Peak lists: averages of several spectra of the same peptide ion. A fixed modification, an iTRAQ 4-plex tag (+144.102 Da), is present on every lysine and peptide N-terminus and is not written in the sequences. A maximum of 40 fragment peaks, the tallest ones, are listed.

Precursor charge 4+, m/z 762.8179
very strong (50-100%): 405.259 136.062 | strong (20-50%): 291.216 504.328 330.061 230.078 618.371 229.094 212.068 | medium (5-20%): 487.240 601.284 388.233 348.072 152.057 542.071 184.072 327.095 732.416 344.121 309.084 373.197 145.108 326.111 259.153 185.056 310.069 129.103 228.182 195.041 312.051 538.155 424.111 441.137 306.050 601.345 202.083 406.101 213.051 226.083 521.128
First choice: NNNNDNNNNDNDNNDNDNNNNVNK
Estimated confidence: strong
PTMs: only the fixed ones | Formula: C107[13C]6H174N44[15N]2O54 | Calculated monoisotopic mass: 3047.2425 Da | Backbone bonds with an ion: 9 of 23
Matched peaks:
tag ion	145.108
internal ND-CO	202.083
internal NN	229.094
internal ND	230.078
b1	259.153
y1	291.216
internal NND	344.121
b2	373.197
y2-NH3	388.233
y2	405.259
b3	487.240
y3	504.328
b4	601.284
y4-NH3	601.345
y4	618.371
y5	732.416

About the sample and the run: Organism of origin: Plasmodium falciparum. Fragmentation technique: HCD.